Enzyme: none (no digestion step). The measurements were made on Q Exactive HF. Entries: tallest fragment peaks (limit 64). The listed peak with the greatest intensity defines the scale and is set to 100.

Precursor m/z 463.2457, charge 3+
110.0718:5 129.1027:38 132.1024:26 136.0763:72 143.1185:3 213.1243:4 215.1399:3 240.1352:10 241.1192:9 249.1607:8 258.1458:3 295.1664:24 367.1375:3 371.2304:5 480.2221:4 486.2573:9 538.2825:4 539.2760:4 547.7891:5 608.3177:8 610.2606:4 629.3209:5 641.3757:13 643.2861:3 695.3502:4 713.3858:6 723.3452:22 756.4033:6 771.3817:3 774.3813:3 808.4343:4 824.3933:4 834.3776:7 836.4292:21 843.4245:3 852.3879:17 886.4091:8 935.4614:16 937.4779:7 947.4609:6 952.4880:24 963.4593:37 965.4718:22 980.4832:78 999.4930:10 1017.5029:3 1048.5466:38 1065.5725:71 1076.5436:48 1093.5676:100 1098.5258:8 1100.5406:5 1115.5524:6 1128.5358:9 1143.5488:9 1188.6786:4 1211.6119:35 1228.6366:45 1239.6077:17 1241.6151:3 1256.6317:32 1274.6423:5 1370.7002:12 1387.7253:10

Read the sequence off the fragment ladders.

Precursor m/z = 463.2457, charge = 3+, neutral mass = 1386.715 Da.

Reading from the C-terminal end, the y series starts at water plus a proton (19.018):
y1 132.1024: +113.0846 = L/I
y2 295.1664: +163.0640 = Y
y 774.3813: +479.2149 = a gap that this step does not resolve
y 1017.5029: +243.1216 = a gap, perhaps D + K, or R + S
What is left from the last y ion to MH+: 370.22 = a gap that this step does not resolve

b-ion series, N-terminus onward, starting at 1.007 (a proton):
b2 258.1458: +257.1385 = a gap, perhaps E + K, or R + T
b3 371.2304: +113.0846 = L/I
b4 486.2573: +115.0269 = D
b 843.4245: +357.1672 = a gap that this step does not resolve
b 980.4832: +137.0587 = H
b 1093.5676: +113.0844 = L/I
b 1256.6317: +163.0641 = Y
Last b ion to MH+ minus water: 113.08 = L/I

Given the precursor mass, the b ion at 486.2573 and the y ion at 774.3813 break bonds that are 128.09 apart: K
Given the precursor mass, the b ion at 843.4245 and the y ion at 774.3813 break bonds that are 229.08 apart: a gap, perhaps D + N

From these steps alone: [257.1385 Da]LDK[229.08 Da]HLYL. I and L are not distinguished.

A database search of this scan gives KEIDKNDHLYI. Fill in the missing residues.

KE weighs 257.138, for the gap of 257.1385.
ND weighs 229.070, for the gap of 229.08.
The peptide's calculated mass is 1386.714 Da.

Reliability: 99%
Peak annotations:
- b9, 1093.57
- b8, 980.48
- immonium Y, 136.08
- a9, 1065.57
- b9-NH3, 1076.54
- a10, 1228.64
- b8-NH3, 963.46
- b10, 1256.63
- y1, 132.10
- y2, 295.17
- a8, 952.49
- b10-NH3, 1239.61
- b2-H2O, 240.14
- precursor, 1387.73
- y8-H2O, 999.49
- b2-NH3, 241.12
- b4, 486.26
- immonium H, 110.07
- b3, 371.23
- internal NDHL, 480.22
- b9-H2O(2+), 538.28
- y8, 1017.50
- b2, 258.15
- y10-H2O, 1241.62
- b7, 843.42
- y6, 774.38
- internal NDH, 367.14